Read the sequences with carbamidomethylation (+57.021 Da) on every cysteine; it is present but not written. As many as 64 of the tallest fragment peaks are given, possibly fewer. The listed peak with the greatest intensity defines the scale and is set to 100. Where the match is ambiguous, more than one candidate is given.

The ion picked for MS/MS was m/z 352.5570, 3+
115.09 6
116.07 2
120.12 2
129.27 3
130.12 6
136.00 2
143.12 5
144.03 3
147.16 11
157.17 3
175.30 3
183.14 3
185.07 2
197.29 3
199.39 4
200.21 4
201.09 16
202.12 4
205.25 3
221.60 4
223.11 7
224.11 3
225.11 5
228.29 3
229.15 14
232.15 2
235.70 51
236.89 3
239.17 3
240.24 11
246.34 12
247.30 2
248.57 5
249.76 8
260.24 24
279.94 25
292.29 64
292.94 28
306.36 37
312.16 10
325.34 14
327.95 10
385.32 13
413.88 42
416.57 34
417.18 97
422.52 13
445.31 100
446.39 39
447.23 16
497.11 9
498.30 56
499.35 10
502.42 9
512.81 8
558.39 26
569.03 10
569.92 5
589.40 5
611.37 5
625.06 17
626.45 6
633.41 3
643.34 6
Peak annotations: 147.16 is y1 +K, 246.34 is y2 +V, 445.31 is y4 +AQ, 558.39 is y5 +L, 279.94 is y5++, 385.32 is b3 +IRD, 498.30 is b4 +I, 249.76 is b4++, 611.37 is b5 +L, 306.36 is b5++, 130.12 is y1-NH3, 229.15 is y2-NH3, 446.39 is y4 13C, 499.35 is b4 13C
Assignment: IRDILAQVK, probability 0.70

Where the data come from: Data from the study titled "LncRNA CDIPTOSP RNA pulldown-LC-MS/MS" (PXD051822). This one is from Homo sapiens. Conditions of this sample: strain: SKOV3; material: cell lysate; health: ovarian cancer; extract: RNA pulldown, in-gel digest. Enzyme used for proteolysis: trypsin. For these measurements the instrument was LTQ Orbitrap Velos. Fragment tolerance: 0.5 m/z.